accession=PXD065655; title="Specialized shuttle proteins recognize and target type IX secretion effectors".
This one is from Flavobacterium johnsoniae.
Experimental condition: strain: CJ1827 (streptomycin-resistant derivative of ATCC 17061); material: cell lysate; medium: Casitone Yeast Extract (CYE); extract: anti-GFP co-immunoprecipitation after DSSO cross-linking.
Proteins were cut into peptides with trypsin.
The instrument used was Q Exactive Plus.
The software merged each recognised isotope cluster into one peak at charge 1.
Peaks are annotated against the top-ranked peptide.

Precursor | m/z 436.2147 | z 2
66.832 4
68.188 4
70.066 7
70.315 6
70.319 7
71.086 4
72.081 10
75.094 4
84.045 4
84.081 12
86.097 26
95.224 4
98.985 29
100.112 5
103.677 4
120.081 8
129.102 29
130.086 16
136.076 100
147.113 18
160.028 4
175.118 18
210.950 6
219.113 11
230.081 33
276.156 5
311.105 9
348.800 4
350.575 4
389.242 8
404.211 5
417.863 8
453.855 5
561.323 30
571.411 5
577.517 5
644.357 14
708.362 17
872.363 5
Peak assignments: [(147.113, "y1"), (276.156, "y2"), (389.242, "y3"), (561.323, "y5"), (708.362, "y6"), (311.105, "b2"), (129.102, "y1-H2O"), (130.086, "y1-NH3"), (644.357, "y6-CH4SO"), (84.045, "E-H2O immonium"), (84.081, "K-NH3 immonium"), (86.097, "L/I immonium"), (136.076, "Y immonium")]
Sequence: YM[+15.9949]TALEK [near certain]
Share of listed intensity explained: 58%
Backbone bonds with an ion: 5 of 6
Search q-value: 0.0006
From protein: Endothelin-converting enzyme/putative endopeptidase (SAMN05444388_108136, A0A1M5RHI3)
Location: 304-310
Organism: Flavobacterium johnsoniae